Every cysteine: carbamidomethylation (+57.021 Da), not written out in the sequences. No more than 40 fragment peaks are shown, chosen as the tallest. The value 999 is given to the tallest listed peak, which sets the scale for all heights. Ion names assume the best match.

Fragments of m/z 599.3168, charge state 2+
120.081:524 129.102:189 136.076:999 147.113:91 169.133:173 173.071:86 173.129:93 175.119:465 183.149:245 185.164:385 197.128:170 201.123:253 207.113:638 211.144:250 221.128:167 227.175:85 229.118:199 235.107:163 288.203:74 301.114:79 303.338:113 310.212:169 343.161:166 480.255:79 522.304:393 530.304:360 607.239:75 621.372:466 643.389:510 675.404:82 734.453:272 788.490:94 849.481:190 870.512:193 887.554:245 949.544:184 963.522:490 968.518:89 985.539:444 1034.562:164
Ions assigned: 175.119 is y1; 288.203 is y2; 522.304 is y4; 621.372 is y5; 734.453 is y6; 849.481 is y7; 963.522 is y8; 1034.562 is y9; 235.107 is b2; 207.113 is a2; 201.123 is int DL-CO; 229.118 is int DL; 301.114 is int AND; 343.161 is int NDL; 120.081 is immonium F; 136.076 is immonium Y
Matches:
1. YANDLVSFIR 99%
Theoretical neutral mass: 1196.6190 Da | Mass error: +0.1 ppm | Matched intensity: 55% | Cleavages seen: 8 of 9 | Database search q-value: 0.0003 | Order not fixed by the main ion series: S7-F8

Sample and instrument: Proteins were proteolysed with trypsin. Data were collected on Q Exactive HF.